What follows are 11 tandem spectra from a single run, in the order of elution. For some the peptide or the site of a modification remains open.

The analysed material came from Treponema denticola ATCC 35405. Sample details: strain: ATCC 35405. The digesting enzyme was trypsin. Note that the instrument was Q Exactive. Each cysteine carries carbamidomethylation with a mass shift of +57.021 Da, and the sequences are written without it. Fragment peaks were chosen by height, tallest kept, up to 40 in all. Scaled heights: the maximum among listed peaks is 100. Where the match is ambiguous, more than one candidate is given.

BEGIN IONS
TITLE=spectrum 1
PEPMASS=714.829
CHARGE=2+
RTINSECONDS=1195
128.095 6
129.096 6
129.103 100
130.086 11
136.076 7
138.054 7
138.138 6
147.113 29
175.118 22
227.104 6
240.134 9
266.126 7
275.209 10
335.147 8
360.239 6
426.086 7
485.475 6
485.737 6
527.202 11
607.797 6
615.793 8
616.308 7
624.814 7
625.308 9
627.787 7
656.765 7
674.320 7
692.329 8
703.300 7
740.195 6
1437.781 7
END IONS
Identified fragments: no ion series assigned
Proposed peptide: no confident match
Observed mass: 1427.643 Da

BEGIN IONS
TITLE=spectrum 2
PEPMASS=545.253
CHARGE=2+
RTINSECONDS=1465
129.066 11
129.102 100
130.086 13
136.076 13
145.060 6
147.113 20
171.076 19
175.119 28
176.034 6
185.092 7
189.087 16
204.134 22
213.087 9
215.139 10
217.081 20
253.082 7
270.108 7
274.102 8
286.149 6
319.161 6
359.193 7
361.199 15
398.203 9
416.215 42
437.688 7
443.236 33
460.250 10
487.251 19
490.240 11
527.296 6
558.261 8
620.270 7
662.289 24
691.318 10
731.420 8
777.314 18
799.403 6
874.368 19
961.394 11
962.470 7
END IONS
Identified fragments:
y1-H2O: 129.102
y1-NH3: 130.086
y1: 147.113
a2: 189.087
y2: 204.134
b2: 217.081
int PDG: 270.108
int SGE: 274.102
y3: 319.161
y4-H2O: 398.203
y4: 416.215
y5: 487.251
Proposed peptide: TDSGEIAPDGK [good, 90%]
Formula: C44H72N12O20
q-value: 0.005
Protein: OmpA family protein (TDE_2028, Q73L37)
Observed mass: 1088.491 Da
Probable co-eluting peptide: KSPDGDEWR [z=2] - y1 175.119, y2 361.199, y3 490.240, y5 662.289, y6 777.314, y7 874.368

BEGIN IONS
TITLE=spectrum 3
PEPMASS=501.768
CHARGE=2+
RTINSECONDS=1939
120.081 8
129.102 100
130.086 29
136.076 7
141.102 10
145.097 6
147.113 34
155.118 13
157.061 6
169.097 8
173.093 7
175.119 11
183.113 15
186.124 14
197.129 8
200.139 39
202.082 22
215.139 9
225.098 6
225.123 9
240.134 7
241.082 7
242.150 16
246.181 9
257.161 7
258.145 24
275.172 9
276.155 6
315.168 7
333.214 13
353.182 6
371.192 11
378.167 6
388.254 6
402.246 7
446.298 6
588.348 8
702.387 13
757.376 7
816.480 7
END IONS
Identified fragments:
y1: 175.119
b2: 202.082
y3: 402.246
y5: 588.348
y6: 702.387
Proposed peptide: SNVNSVLNR [fair, 80%]; else NLQEEIQK selected as M+1 [speculative, 10%]
Observed mass: 1001.521 Da

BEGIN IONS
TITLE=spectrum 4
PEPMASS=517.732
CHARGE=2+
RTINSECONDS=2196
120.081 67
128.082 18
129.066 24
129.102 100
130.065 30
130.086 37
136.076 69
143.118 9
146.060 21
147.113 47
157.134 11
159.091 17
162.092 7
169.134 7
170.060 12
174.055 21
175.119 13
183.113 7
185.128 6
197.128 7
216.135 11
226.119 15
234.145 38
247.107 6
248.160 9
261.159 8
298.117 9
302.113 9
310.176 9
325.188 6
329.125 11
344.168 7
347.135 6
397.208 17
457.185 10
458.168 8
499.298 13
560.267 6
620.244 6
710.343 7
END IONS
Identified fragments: no ion series assigned
Proposed peptide: no reliable match
Observed mass: 1033.449 Da

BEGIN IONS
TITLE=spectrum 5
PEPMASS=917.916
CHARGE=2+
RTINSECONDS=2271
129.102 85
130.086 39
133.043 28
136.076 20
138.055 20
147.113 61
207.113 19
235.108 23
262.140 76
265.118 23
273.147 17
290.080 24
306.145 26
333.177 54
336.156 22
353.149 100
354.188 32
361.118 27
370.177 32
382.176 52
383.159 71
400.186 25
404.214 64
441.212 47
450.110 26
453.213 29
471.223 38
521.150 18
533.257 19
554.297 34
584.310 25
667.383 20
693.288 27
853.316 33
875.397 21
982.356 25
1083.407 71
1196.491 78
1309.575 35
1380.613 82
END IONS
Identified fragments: no ion series assigned
Proposed peptide: unassigned
Observed mass: 1833.817 Da

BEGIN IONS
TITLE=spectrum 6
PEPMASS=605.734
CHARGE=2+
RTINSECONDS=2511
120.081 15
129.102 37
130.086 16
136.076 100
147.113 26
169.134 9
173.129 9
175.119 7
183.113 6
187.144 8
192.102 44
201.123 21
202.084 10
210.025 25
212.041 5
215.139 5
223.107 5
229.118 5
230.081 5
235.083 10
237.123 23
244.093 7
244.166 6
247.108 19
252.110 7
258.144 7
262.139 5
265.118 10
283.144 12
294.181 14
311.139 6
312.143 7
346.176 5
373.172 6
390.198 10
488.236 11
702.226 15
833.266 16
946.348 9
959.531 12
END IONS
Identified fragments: no ion series assigned
Proposed peptide: no confident match
Observed mass: 1209.453 Da

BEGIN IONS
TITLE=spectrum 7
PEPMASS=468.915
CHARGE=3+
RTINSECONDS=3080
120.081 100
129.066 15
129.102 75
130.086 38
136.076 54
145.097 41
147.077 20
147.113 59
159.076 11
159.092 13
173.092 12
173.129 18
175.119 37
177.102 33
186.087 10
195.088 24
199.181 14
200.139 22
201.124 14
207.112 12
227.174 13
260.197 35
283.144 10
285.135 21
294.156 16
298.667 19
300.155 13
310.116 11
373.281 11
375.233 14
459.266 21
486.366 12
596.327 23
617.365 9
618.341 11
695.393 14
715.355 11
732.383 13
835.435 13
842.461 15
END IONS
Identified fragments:
imm F: 120.081
imm Y: 136.076
a2: 145.097
b2: 173.092
y1: 175.119
int VHG: 294.156
y5^2: 298.667
y4: 459.266
y5: 596.327
y6: 695.393
y7: 842.461
Proposed peptide: TANLYFVHGNIR [fair, 75%]
Observed mass: 1403.723 Da

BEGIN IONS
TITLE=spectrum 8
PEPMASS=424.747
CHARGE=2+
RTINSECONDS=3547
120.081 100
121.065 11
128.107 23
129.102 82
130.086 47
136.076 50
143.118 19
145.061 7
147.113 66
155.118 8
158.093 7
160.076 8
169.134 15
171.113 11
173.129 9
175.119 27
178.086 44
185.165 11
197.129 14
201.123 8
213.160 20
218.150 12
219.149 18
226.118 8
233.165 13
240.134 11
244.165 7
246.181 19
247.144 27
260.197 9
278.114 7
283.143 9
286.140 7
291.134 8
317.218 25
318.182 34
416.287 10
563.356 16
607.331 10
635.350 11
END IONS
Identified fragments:
imm F: 120.081
y1-H2O: 129.102
y1-NH3: 130.086
a2: 145.061
y1: 147.113
y2: 246.181
b3: 286.140
y3: 317.218
int GIF: 318.182
y4: 416.287
y5: 563.356
Proposed peptide: DGIFVAVK [good, 90%]
Formula: C40H65N9O11
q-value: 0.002
Protein: Antigen, putative (TDE_2242, Q73KH6)
Observed mass: 847.479 Da

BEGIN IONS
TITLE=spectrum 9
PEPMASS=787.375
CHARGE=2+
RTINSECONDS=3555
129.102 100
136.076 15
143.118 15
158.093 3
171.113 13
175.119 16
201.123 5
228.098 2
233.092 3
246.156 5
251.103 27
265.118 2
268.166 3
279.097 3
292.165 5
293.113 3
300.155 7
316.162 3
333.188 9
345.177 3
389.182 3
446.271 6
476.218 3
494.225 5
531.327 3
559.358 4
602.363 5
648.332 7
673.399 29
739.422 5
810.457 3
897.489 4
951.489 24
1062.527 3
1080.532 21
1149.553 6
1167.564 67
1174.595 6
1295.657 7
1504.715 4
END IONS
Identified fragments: no ion series assigned
Proposed peptide: none found
Observed mass: 1572.735 Da

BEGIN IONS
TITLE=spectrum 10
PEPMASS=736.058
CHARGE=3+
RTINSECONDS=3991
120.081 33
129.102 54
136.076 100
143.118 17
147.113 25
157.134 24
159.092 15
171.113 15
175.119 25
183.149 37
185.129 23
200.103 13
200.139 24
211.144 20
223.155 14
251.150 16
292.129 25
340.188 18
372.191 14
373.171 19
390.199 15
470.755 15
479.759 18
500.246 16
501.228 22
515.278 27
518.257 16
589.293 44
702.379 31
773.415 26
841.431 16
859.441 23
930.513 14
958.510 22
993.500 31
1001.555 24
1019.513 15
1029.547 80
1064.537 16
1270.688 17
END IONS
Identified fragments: no ion series assigned
Proposed peptide: none found
Observed mass: 2205.152 Da

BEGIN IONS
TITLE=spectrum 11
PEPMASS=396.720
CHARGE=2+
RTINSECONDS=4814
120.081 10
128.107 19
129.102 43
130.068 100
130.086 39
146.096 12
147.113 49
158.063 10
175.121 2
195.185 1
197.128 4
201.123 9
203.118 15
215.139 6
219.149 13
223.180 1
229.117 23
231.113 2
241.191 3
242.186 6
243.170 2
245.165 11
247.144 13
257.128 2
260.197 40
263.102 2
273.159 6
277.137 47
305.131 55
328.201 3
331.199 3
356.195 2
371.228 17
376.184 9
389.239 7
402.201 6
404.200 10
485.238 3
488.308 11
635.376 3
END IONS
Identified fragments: no ion series assigned
Proposed peptide: unassigned
Observed mass: 791.425 Da